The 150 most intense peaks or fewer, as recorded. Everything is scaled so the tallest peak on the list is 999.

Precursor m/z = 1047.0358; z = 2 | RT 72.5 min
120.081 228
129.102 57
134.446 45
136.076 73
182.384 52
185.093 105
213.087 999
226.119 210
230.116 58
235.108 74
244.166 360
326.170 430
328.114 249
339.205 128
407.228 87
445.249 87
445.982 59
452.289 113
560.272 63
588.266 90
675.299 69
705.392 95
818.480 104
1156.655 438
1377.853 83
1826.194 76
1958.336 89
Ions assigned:
244.166	y_2 +PK
407.228	y_3 +Y
705.392	y_6 +INA
818.480	y_7 +I
588.266	b_5
129.102	y_1-H2O
235.108	a_2
560.272	a_5
326.170	int. PDL
328.114	int. DPD
339.205	int. PQI
452.289	int. PQII
675.299	int. PDLFSD
120.081	immonium F
136.076	immonium Y
Candidates, best first:
1. FDPDLFSDPQIIINAYPK: highly likely, 90%
Modifications: none; Calculated mass: 2092.0517 Da; Error: +2.5 ppm; Cleavages seen: 5 of 17; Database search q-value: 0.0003; Source protein: Flavin reductase like domain-containing protein (TPE_2582, S6A969); Neutral mass: 2092.057 Da

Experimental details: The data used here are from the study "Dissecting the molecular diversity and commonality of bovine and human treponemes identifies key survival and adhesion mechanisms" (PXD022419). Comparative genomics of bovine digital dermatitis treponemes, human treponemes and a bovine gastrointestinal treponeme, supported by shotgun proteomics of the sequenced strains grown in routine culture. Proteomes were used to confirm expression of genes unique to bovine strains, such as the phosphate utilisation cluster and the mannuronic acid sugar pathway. Conditions of this sample: organism: Treponema pedis; material: cell pellet. Enzyme used for proteolysis: trypsin. Instrument used: Q Exactive.